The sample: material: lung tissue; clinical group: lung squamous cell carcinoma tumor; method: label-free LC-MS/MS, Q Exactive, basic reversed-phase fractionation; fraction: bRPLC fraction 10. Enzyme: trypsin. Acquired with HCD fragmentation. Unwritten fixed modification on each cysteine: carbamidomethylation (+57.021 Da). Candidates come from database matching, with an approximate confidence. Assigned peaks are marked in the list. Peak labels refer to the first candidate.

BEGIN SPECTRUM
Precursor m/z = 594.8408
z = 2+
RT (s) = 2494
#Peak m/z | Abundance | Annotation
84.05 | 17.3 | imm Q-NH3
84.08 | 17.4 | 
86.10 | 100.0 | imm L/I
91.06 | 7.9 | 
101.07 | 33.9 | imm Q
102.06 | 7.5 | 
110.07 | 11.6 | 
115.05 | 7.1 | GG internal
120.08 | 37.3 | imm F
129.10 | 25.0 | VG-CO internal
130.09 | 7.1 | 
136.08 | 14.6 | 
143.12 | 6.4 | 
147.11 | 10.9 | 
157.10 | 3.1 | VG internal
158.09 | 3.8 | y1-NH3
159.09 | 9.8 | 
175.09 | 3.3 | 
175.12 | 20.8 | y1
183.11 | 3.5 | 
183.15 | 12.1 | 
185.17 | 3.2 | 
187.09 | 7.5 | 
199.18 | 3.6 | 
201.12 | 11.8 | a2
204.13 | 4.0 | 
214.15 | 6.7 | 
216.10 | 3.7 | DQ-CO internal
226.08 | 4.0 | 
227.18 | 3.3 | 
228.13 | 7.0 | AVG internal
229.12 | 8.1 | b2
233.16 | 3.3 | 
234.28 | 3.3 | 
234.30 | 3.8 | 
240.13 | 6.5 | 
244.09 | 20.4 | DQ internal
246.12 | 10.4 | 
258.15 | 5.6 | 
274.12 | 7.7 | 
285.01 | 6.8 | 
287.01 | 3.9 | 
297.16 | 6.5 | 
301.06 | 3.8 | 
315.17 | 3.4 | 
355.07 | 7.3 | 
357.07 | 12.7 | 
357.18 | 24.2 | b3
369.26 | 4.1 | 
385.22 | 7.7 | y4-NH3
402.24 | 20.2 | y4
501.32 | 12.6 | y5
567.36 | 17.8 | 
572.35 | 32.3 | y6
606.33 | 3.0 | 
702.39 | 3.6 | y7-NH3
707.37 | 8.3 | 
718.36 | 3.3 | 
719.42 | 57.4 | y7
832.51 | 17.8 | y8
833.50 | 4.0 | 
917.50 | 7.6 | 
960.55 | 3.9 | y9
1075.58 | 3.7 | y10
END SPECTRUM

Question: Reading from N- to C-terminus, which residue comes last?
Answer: The residue is arginine (R).

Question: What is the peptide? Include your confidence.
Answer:
1. IDQLFAVGGLR (very strong, 99%)

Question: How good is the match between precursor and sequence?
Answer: A theoretical m/z of 594.8404 puts the error at +0.7 ppm.

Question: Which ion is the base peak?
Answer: You are looking at imm L/I at m/z 86.10, which corresponds to the immonium ion of leucine or isoleucine.